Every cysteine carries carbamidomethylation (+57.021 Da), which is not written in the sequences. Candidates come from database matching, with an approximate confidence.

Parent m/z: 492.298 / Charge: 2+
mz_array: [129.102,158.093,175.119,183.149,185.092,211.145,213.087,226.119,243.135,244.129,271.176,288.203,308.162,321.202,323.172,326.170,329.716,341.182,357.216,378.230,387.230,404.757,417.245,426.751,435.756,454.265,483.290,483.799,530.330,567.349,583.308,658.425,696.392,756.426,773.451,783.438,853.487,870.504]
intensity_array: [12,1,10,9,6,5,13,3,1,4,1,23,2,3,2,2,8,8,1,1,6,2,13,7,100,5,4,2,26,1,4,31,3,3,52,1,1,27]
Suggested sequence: LPDKIEIR (very high, 99%)
Mods: none; Elemental formula: C44H78N12O13; Bonds covered: 7 of 7; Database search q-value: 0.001; Order not fixed by the main ion series: none
Peak annotations: y1-NH3 158.09; y1 175.12; a2 183.15; int(PD-CO) 185.09; b2 211.15; int(PD) 213.09; int(IE) 243.14; int(DK) 244.13; y2-NH3 271.18; y2 288.20; b3-H2O 308.16; y5-NH3²⁺ 321.20; b3 326.17; y5²⁺ 329.72; int(PDK) 341.18; int(DKI) 357.22; y6²⁺ 387.23; y3 417.25; y7-H2O²⁺ 426.75; y7²⁺ 435.76; b4 454.27; precursor-H2O²⁺ 483.29; y4 530.33; b5 567.35; int(PDKIE) 583.31; y5 658.43; b6 696.39; y6-NH3 756.43; y6 773.45; y7 870.50

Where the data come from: Sample details: organism: Metallosphaera javensis; material: whole cells; treatment: none (host monoculture). Proteolysis was carried out with trypsin. Instrument: Orbitrap Exploris 480, HCD.